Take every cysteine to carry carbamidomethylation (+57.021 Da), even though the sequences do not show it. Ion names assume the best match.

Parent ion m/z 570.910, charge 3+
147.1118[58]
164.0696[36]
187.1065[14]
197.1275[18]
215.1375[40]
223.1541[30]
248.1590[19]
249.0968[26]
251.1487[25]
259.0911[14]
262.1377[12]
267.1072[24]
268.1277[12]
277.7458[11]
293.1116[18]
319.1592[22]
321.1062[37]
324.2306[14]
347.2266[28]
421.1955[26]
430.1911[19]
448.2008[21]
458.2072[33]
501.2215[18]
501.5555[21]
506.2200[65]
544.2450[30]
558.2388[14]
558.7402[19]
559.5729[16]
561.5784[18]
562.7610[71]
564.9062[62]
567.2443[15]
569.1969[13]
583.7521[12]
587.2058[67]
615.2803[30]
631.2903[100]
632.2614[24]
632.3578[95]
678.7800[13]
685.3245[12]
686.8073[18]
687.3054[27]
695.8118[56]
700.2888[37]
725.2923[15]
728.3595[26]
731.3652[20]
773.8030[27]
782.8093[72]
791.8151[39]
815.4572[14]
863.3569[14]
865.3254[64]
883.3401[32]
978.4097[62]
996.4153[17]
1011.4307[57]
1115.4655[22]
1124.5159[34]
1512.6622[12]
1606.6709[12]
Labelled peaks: 147.11: y1 +K, 262.14: y2 +D, 319.16: y3 +G, 448.20: y4 +E, 1011.43: y8, 506.22: y8++, 1124.52: y9 +L, 562.76: y9++, 631.29: y10++ +H, 421.20: y10+++, 695.81: y11++ +E, 321.11: b2 +[Formyl]-YE, 587.21: b4 +EH, 700.29: b5 +L, 863.36: b6 +Y, 632.26: b9++ +ERD, 725.29: b11++ +EG, 782.81: b12++ +D, 430.19: y4-H2O, 686.81: y11-H2O++, 569.20: b4-H2O, 773.80: b12-H2O++, 164.07: a1, 293.11: a2, 564.91: p-H2O+++, 223.15: internal HL-CO, 249.10: internal EH-H2O, 251.15: internal HL, 259.09: internal EE, 267.11: internal EH, 687.31: y11-H2O++ isotope
Shortlist: {"[Formyl]-YEEHLYERDEGDK": "80%"}
Precursor neutral mass: 1709.708 Da

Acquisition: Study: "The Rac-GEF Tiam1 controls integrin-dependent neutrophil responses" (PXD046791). Taxonomy: Mus musculus. The study asks how the Rac-GEF Tiam1 controls neutrophil adhesion, migration and effector responses. Proteins binding nucleotide-free GST-Rac1-G15A were pulled down from fMLP-stimulated wild type and Tiam1 knockout mouse neutrophils and identified by mass spectrometry. Sample conditions: material: neutrophils; treatment: fMLP; bait GST-Rac1-G15A; extract: GST-Rac1-G15A pull-down, high-pH reversed-phase fractions. Proteolysis: trypsin. Mass spectrometer Orbitrap Fusion Lumos, fragmentation HCD.